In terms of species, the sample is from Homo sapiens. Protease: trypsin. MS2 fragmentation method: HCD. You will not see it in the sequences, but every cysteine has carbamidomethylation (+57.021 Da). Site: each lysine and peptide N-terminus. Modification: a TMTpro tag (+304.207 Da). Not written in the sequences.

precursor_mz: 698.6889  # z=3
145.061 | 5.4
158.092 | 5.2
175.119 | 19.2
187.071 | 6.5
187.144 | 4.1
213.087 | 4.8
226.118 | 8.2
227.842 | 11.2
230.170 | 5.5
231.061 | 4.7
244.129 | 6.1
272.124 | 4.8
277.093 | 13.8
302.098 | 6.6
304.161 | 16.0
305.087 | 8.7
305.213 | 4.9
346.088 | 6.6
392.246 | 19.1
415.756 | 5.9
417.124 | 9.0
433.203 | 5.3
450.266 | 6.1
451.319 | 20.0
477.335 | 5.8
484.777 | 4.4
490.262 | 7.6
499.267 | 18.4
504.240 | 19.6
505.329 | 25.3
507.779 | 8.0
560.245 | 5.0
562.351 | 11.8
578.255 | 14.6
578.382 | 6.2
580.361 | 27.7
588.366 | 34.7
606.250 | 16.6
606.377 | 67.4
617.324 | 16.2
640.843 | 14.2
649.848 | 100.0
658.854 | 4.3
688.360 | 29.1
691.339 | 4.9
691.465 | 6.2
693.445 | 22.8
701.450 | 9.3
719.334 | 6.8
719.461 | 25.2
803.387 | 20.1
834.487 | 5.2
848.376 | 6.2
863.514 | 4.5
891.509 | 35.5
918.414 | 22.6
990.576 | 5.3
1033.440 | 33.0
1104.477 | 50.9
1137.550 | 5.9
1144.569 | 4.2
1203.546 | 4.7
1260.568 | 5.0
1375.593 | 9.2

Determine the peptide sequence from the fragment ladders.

The neutral mass calculated from the precursor m/z 698.6889 and charge 3+ is 2093.045 Da.

Series: y; read from: C-terminus; start: water plus a proton (19.018):
y1 175.119: +156.101 = R
y2 304.161: +129.042 = E
y3 433.203: +129.042 = E
y4 504.240: +71.037 = A
y5 617.324: +113.084 = L/I
y6 688.360: +71.036 = A
y7 803.387: +115.027 = D
y8 918.414: +115.027 = D
y9 1033.440: +115.026 = D
y10 1104.477: +71.037 = A
y11 1203.546: +99.069 = V
y12 1260.568: +57.022 = G
y13 1375.593: +115.025 = a mass that would fit D
End of the y ladder to MH+: 718.46 = a gap, left open

b ions read from the N-terminal end; the starting point is a proton (1.007):
b1 392.246: +391.239 = S with the terminal +304.21
b2 505.329: +113.083 = L/I
b3 606.377: +101.048 = T
b4 719.461: +113.084 = L/I
b5 834.487: +115.026 = a mass that would fit D
b6 891.509: +57.022 = G
b7 990.576: +99.067 = V

Putting the steps together: SLTL{115.026}GVADDDALAEER. This is not a full sequence. Read L as L or I.

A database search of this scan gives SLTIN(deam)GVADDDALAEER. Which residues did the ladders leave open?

115.026 = N(deam) (calculated 115.027)
The whole peptide comes to 2093.045 Da, against 2093.045 measured.

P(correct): 99%
Peak annotations: y1-NH3 = 158.092, y1 = 175.119, internal AD = 187.071, internal DD = 231.061, internal N(deam)GV = 272.124, internal ADD = 302.098, y2 = 304.161, whole tag = 305.213, internal DDD = 346.088, b1 = 392.246, internal ADDD = 417.124, y3 = 433.203, a2 = 477.335, y4 = 504.240, b2 = 505.329, a3 = 578.382, b3-H2O = 588.366, b3 = 606.377, y5 = 617.324, y6 = 688.360, a4 = 691.465, b4-H2O = 701.450, b4 = 719.461, y7 = 803.387, b5 = 834.487, a6 = 863.514, b6 = 891.509, y8 = 918.414, b7 = 990.576, y9 = 1033.440, y10 = 1104.477, y11 = 1203.546, y12 = 1260.568, y13 = 1375.593